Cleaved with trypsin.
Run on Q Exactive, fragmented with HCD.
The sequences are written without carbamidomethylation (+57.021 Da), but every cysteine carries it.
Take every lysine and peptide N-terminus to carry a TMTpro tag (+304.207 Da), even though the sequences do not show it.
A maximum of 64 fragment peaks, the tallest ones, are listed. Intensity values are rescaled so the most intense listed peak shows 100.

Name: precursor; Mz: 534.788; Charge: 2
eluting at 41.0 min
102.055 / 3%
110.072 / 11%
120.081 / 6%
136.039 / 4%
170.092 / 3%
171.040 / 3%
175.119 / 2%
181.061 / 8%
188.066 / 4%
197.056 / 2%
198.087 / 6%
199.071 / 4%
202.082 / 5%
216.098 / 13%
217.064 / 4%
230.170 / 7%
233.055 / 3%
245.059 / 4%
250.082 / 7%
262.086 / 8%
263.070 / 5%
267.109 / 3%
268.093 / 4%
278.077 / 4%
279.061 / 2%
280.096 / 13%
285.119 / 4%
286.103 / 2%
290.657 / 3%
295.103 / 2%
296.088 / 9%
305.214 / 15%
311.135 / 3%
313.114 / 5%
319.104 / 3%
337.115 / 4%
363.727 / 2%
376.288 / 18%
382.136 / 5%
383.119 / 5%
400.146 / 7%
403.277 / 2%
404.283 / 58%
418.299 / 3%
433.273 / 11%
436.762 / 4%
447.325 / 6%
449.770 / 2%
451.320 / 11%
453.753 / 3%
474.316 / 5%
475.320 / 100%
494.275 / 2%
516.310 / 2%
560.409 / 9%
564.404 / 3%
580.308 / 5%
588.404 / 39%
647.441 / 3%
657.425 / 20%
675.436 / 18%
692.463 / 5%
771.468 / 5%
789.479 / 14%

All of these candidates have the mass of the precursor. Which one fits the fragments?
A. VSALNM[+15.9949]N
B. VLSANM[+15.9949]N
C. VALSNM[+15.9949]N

(C)
b and y ion matches: 4 for A, 4 for B and 6 for C.

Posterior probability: 95%
Explained peaks:
280.096 y2
404.283 b1
475.320 b2
588.404 b3
675.436 b4
789.479 b5
216.098 y2-CH4SO
262.086 y2-H2O
263.070 y2-NH3
657.425 b4-H2O
771.468 b5-H2O
376.288 a1
447.325 a2
560.409 a3
647.441 a4
202.082 internal SN
305.214 intact tag